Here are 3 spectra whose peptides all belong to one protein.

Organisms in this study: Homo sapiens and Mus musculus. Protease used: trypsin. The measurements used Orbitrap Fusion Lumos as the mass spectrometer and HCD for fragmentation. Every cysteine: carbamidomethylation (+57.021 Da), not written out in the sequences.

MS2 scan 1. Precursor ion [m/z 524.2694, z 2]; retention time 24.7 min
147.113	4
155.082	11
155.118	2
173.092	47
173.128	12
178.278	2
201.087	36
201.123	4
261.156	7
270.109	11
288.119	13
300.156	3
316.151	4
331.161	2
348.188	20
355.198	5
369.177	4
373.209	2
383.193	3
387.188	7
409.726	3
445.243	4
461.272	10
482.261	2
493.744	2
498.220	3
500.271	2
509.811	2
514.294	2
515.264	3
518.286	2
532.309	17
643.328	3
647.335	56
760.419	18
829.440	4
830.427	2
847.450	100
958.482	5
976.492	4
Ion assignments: {"y1": 147.113, "a2": 173.092, "int. SI-CO": 173.128, "b2": 201.087, "int. SI": 201.123, "y2": 261.156, "b3-H2O": 270.109, "b3": 288.119, "int. IDA": 300.156, "int. SID": 316.151, "y3-NH3": 331.161, "y3": 348.188, "b4-H2O": 383.193, "int. SIDA": 387.188, "y4": 461.272, "b5-H2O": 498.220, "y5-H2O": 514.294, "prec-H2O++": 515.264, "y5": 532.309, "y6": 647.335, "y7": 760.419, "y8-H2O": 829.440, "y8-NH3": 830.427, "y8": 847.450, "y9-H2O": 958.482, "y9": 976.492}
Likeliest peptide: AESIDALSNK 0.99

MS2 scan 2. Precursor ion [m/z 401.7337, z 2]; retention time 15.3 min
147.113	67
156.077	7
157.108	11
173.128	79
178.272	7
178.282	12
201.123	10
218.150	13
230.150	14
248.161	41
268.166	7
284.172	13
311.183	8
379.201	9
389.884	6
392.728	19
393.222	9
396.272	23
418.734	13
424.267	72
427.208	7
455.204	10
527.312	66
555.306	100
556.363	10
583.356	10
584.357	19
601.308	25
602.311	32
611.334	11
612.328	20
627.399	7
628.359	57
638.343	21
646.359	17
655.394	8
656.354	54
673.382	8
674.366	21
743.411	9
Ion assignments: {"y1": 147.113, "y2-H2O": 230.150, "y2": 248.161, "int. PGL": 268.166, "b3": 311.183, "y3": 379.201, "prec-H2O++": 392.728, "prec-NH3++": 393.222, "a4": 396.272, "b4": 424.267, "a5": 527.312, "b5": 555.306, "a6": 628.359, "b6-H2O": 638.343, "y6": 646.359, "b6": 656.354}
Likeliest peptide: RPGLMTK 0.99

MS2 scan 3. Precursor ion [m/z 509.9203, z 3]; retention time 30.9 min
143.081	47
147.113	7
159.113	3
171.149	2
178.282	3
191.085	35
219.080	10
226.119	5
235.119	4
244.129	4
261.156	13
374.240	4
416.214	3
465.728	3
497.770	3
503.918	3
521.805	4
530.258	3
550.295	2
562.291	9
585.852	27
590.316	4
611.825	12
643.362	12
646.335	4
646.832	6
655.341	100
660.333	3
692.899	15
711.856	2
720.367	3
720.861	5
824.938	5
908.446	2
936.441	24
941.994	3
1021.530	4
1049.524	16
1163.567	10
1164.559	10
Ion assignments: {"y1": 147.113, "a2": 191.085, "b2": 219.080, "y2-NH3": 244.129, "y2": 261.156, "y3": 374.240, "y8++": 497.770, "prec-H2O+++": 503.918, "y9++": 562.291, "y5": 590.316, "y10++": 611.825, "y11-H2O++": 646.335, "y11-NH3++": 646.832, "y11++": 655.341, "y12-H2O++": 711.856, "y12++": 720.861}
Likeliest peptide: SMSVERTFSEINK 0.99

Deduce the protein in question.
DNA polymerase kappa (POLK, Q9UBT6, Homo sapiens).

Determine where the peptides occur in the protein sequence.
SMSVERTFSEINK (415-427), AESIDALSNK (713-722), RPGLMTK (843-849).

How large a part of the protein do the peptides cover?
The coverage comes to 30 of 870 residues, or 3%.